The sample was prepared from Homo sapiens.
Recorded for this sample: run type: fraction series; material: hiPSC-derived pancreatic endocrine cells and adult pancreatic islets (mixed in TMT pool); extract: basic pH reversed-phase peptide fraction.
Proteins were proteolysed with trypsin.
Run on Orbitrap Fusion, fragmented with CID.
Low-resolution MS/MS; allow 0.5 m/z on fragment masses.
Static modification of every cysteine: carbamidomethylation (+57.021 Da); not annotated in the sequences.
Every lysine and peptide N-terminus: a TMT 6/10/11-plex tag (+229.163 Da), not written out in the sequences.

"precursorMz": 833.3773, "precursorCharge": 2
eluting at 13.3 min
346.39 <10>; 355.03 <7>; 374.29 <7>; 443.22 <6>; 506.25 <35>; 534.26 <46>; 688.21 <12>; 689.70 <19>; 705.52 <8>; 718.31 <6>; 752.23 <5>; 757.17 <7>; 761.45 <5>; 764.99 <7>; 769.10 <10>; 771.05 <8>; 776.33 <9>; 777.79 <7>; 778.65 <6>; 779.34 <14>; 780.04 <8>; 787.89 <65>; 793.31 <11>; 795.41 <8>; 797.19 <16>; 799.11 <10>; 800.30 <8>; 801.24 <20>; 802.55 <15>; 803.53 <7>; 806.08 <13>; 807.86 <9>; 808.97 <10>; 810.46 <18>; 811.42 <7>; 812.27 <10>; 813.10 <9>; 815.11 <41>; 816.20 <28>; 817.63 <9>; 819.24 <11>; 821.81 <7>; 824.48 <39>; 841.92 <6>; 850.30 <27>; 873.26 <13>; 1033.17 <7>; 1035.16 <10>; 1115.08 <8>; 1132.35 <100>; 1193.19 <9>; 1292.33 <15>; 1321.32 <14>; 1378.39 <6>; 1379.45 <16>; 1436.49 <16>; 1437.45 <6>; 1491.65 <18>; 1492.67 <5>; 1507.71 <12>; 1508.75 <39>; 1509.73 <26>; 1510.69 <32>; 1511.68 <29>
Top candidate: GSCPGQGCCQGLR (99%)
Calculated mass: 1664.7384 Da
Matched intensity: 39%
Bond coverage: 12 of 12
From protein: Slit homolog 1 protein (SLIT1, O75093)
Position in protein: 1490-1502
Fragment ions:
  793.31 y6+
  850.30 y7+
  1035.16 y9+
  1132.35 y10+
  1292.33 y11+
  1379.45 y12+
  374.29 b2+
  534.26 b3+
  688.21 b5+
  873.26 b7+
  1033.17 b8+
  1193.19 b9+
  1321.32 b10+
  1378.39 b11+
  1491.65 b12+
  799.11 b6-NH3+
  506.25 a3+
  824.48 parent-H2O++
  1492.67 b12+ isotope